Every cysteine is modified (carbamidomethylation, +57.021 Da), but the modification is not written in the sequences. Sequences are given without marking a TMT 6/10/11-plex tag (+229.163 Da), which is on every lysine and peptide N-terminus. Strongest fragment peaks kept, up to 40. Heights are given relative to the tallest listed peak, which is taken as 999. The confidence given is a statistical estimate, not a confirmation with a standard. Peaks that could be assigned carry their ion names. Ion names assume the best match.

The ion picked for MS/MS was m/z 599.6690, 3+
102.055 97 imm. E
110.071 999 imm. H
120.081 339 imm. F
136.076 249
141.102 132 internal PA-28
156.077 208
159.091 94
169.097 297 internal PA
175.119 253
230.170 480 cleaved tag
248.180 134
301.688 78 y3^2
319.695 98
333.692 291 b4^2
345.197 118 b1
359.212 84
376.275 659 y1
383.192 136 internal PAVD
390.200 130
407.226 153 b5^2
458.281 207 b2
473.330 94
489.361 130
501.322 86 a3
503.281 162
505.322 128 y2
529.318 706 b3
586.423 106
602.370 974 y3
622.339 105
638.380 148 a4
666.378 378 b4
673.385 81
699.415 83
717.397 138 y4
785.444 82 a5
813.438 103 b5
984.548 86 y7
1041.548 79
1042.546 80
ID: DLAHFPAVDPEK [99%]
PTMs: only the fixed ones; Precursor error: -1.3 ppm; Bonds covered: 9 of 11; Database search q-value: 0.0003; Protein match: Protein O-glucosyltransferase 2 (POGLUT2, Q6UW63); Protein positions: 163-174; Species: Homo sapiens; Measured neutral mass: 1795.985 Da

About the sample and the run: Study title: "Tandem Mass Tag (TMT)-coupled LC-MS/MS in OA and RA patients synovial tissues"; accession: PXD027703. In terms of species, the sample is from Homo sapiens. The sample: run type: fraction series; material: synovial tissue; mixed groups: rheumatoid arthritis pools and osteoarthritis pools; extract: high pH reversed-phase peptide fraction. Proteins were subjected to digestion with trypsin. The instrument was Q Exactive, and the fragmentation method was HCD.